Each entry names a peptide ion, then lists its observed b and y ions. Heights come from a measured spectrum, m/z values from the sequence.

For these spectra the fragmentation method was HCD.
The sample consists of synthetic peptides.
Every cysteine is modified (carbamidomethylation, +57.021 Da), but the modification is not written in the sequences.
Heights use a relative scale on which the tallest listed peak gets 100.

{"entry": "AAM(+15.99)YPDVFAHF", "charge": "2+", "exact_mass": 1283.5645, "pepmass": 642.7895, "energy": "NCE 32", "peaks": [[143.08, 17, "b2"], [166.09, 13, "y1"], [290.12, 59, "b3"], [303.15, 70, "y2"], [374.18, 21, "y3"], [416.70, 9, "y7++"], [453.18, 2, "b4"], [498.23, 4, "y8++"], [521.25, 18, "y4"], [620.32, 19, "y5"], [735.35, 11, "y6"], [832.40, 100, "y7"], [995.46, 33, "y8"], [1142.50, 2, "y9"]]}

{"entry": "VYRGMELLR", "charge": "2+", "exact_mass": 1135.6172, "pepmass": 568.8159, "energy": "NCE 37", "peaks": [[175.12, 100, "y1"], [263.14, 9, "b2"], [288.20, 7, "y2"], [304.15, 1, "b5++"], [368.68, 4, "b6++"], [401.29, 24, "y3"], [419.24, 15, "b3"], [425.22, 1, "b7++"], [437.75, 11, "y7++"], [476.26, 2, "b4"], [519.28, 9, "y8++"], [530.33, 8, "y4"], [607.30, 7, "b5"], [661.37, 9, "y5"], [718.39, 72, "y6"], [736.34, 76, "b6"], [849.43, 50, "b7"], [874.49, 2, "y7"], [962.51, 18, "b8"]]}

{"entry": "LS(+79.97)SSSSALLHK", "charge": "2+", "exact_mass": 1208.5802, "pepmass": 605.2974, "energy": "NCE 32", "peaks": [[147.11, 38, "y1"], [281.09, 12, "b2"], [284.17, 100, "y2"], [378.22, 12, "y7++"], [397.26, 44, "y3"], [421.74, 18, "y8++"], [510.34, 25, "y4"], [581.38, 31, "y5"], [668.41, 53, "y6"], [755.44, 58, "y7"], [842.47, 54, "y8"], [929.51, 28, "y9"], [1096.50, 6, "y10"]]}

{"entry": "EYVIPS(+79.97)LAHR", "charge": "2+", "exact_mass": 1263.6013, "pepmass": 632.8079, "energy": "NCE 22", "peaks": [[175.12, 6, "y1"], [293.11, 23, "b2"], [312.18, 2, "y2"], [380.68, 18, "y6++"], [383.21, 2, "y3"], [392.18, 64, "b3"], [437.22, 8, "y7++"], [486.75, 8, "y8++"], [496.30, 2, "y4"], [505.27, 21, "b4"], [568.29, 3, "y9++"], [760.35, 100, "y6"], [873.43, 18, "y7"], [972.50, 10, "y8"]]}

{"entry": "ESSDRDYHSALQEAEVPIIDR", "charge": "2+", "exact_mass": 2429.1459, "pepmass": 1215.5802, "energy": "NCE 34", "peaks": [[175.12, 100, "y1"], [290.15, 5, "y2"], [403.23, 8, "y3"], [574.73, 3, "b10++"], [575.24, 11, "b5"], [613.37, 33, "y5"], [631.28, 3, "b11++"], [690.27, 34, "b6"], [712.44, 33, "y6"], [759.83, 7, "b13++"], [795.34, 5, "b14++"], [841.48, 5, "y7"], [853.33, 5, "b7"], [859.87, 18, "b15++"], [909.40, 5, "b16++"], [912.51, 22, "y8"], [990.39, 4, "b8"], [1006.51, 58, "y17++"], [1041.56, 6, "y9"], [1107.54, 5, "y19++"], [1151.06, 18, "y20++"], [1169.62, 9, "y10"], [1261.54, 5, "b11"], [1282.70, 8, "y11"], [1353.74, 10, "y12"], [1389.60, 4, "b12"], [1440.77, 13, "y13"], [1518.65, 8, "b13"], [1577.83, 7, "y14"], [1589.68, 4, "b14"], [1718.73, 13, "b15"], [1740.89, 20, "y15"], [1817.79, 9, "b16"], [1855.92, 7, "y16"]]}

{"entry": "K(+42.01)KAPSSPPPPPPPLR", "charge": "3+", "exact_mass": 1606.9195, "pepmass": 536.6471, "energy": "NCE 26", "peaks": [[290.18, 5, "y5++"], [299.21, 4, "b2"], [338.71, 13, "y6++"], [369.71, 47, "b7++"], [387.24, 39, "y7++"], [418.24, 27, "b8++"], [435.76, 42, "y8++"], [466.76, 16, "b9++"], [482.31, 2, "y4"], [484.29, 77, "y9++"], [515.29, 6, "b10++"], [527.81, 1, "y10++"], [554.33, 1, "b5"], [579.36, 28, "y5"], [641.36, 42, "b6"], [676.41, 74, "y6"], [738.41, 12, "b7"], [773.47, 100, "y7"], [835.47, 6, "b8"], [870.52, 33, "y8"]]}

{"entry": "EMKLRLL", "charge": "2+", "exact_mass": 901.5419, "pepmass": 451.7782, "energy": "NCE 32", "peaks": [[132.10, 11, "y1"], [245.19, 6, "y2"], [261.09, 2, "b2"], [321.74, 23, "y5++"], [329.69, 5, "b5++"], [386.23, 29, "b6++"], [387.26, 18, "y6++"], [401.29, 43, "y3"], [514.37, 100, "y4"], [642.47, 85, "y5"], [658.37, 2, "b5"], [771.45, 8, "b6"], [773.51, 9, "y6"]]}

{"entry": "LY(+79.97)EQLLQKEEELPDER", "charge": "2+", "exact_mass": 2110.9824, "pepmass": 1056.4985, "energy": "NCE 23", "peaks": [[175.12, 14, "y1"], [304.16, 81, "y2"], [516.24, 100, "y4"], [614.22, 12, "b4"], [629.33, 16, "y5"], [727.31, 13, "b5"], [758.37, 17, "y6"], [840.39, 13, "b6"], [878.44, 13, "y14++"], [887.41, 14, "y7"], [968.45, 11, "b7"], [1144.55, 14, "y9"], [1272.61, 17, "y10"], [1385.69, 17, "y11"], [1483.67, 15, "b11"], [1596.76, 38, "b12"], [1808.84, 37, "b14"]]}